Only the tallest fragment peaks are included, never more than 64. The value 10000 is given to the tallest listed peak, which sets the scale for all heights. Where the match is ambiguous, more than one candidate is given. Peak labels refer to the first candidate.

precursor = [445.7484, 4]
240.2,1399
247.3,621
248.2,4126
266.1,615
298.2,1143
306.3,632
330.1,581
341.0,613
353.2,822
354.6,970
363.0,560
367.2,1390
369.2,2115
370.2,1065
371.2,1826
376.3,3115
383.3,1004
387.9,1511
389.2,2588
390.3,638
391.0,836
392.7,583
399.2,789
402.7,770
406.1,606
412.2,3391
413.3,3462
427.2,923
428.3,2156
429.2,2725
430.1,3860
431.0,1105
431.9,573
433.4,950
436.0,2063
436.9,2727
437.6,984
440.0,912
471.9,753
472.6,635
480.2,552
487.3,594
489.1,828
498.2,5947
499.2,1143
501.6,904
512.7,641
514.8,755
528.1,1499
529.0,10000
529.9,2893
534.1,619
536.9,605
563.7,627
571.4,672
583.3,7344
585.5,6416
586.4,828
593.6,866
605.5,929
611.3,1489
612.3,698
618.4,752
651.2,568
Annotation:
369.2 → y3
498.2 → y4
611.3 → y5
501.6 → y8(2+)
536.9 → y9(2+)
593.6 → y10(2+)
367.2 → b1
298.2 → b3(2+)
529.0 → b7(2+)
585.5 → b8(2+)
499.2 → y4 M+1
612.3 → y5 M+1
Ranked matches:
* (tmt)-HLDLAYNLLEGHR: 99%
Formula: C77[13C]4H127N22[15N]O22; Calculated mass: 1778.9631 Da; Mass error: +0.8 ppm; Explained intensity: 31%; Bond coverage: 8 of 12; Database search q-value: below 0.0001; Source protein: Serine/threonine-protein kinase 11-interacting protein (STK11IP, Q8N1F8); Organism: Homo sapiens; Precursor neutral mass: 1778.964 Da; Order not fixed by the main ion series: L2-D3, Y6-N7, G11-R13

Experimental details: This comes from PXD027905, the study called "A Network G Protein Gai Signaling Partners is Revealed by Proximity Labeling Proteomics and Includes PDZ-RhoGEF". The origin of the sample is Homo sapiens. Proteolysis: trypsin. Spectra were recorded on Orbitrap Fusion using CID fragmentation. Fragments were measured at unit resolution, so match them within 0.5 m/z.